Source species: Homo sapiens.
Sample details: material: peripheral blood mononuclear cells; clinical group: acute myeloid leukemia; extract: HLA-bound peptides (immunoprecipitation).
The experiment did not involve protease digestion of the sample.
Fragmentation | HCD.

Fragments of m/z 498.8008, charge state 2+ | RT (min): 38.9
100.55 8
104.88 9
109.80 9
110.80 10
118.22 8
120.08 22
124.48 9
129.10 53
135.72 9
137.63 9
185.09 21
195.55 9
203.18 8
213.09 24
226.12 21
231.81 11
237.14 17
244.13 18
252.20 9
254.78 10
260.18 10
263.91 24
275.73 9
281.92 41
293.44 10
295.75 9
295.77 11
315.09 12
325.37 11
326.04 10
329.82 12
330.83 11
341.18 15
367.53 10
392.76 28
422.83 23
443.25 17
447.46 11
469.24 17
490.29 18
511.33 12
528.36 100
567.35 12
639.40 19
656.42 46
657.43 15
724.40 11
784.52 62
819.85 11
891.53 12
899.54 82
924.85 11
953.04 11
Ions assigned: 129.10 [y1-H2O+] | 185.09 [a2+] | 213.09 [b2+] | 226.12 [b4-H2O++] | 244.13 [internal DK] | 341.18 [b3+] | 392.76 [y6++] | 469.24 [b4+] | 490.29 [p-NH3++] | 511.33 [y4-NH3+] | 528.36 [y4+] | 639.40 [y5-NH3+] | 656.42 [y5+] | 784.52 [y6+] | 899.54 [y7+]
Hits:
#1 PDKQPRKK [confident, 98%]
Modifications: none | Monoisotopic mass: 995.5876 Da | Bond coverage: 4 of 7 | Protein match: Protein S100-A4 (S100A4, P26447) | Position in protein: 94-101 | Species: Homo sapiens | Measured neutral mass: 995.587 Da